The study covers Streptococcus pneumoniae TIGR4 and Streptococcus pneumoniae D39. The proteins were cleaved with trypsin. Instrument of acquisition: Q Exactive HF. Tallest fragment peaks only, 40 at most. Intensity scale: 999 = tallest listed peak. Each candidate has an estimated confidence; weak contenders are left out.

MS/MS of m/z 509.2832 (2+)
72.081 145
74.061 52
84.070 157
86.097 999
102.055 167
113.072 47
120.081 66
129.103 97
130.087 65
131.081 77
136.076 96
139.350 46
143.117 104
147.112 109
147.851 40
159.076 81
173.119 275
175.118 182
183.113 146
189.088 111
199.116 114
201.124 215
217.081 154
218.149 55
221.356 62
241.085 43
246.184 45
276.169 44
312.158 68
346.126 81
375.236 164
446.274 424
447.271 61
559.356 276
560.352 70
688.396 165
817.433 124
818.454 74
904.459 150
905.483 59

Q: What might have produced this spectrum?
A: LSEEIASLR
Confidence: 99%
Not ruled out: nothing close

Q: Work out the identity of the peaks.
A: 86.097 [immonium L/I]; 102.055 [immonium E]; 131.081 [AS-28 internal]; 159.076 [AS internal]; 175.118 [y1]; 183.113 [b2-18]; 189.088 [SE-28 internal]; 201.124 [b2]; 217.081 [SE internal]; 312.158 [b3-18]; 346.126 [SEE internal]; 375.236 [y3]; 446.274 [y4]; 559.356 [y5]; 688.396 [y6]; 817.433 [y7]; 904.459 [y8]

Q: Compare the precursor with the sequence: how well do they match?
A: m/z (calc) = 509.2824; error = +1.6 ppm.

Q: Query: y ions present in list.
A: y1, y3, y4, y5, y6, y7 and y8.